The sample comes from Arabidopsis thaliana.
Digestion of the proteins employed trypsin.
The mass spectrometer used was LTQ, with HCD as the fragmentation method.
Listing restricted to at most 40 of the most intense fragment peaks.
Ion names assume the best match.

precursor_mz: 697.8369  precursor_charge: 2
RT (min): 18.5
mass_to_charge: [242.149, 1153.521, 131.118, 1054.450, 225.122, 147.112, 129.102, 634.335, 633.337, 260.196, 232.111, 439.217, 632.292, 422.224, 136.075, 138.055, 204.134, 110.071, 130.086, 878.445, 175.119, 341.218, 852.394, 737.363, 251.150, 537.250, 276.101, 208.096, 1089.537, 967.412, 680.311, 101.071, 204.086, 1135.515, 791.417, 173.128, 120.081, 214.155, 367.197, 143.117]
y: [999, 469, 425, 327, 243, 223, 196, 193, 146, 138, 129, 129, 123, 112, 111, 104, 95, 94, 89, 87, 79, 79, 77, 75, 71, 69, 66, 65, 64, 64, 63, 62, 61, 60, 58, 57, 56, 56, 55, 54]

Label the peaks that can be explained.
147.11 is y1; 422.22 is y4; 537.25 is y5; 737.36 is y7; 852.39 is y8; 967.41 is y9; 1054.45 is y10; 1153.52 is y11; 242.15 is b2; 341.22 is b3; 129.10 is y1-H2O; 130.09 is y1-NH3; 1135.52 is y11-H2O; 632.29 is y12-H2O^2; 225.12 is b2-NH3; 214.16 is a2; 101.07 is imm(Q)

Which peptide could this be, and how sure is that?
LQVSDDSLDSSTK
Confidence: high
Other candidates: none

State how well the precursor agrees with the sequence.
That is an error of +1.4 ppm, since the calculated m/z is 697.8359.

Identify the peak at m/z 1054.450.
m/z 1054.450, ion y10, the last 10 residues (SDDSLDSSTK), charge 1+.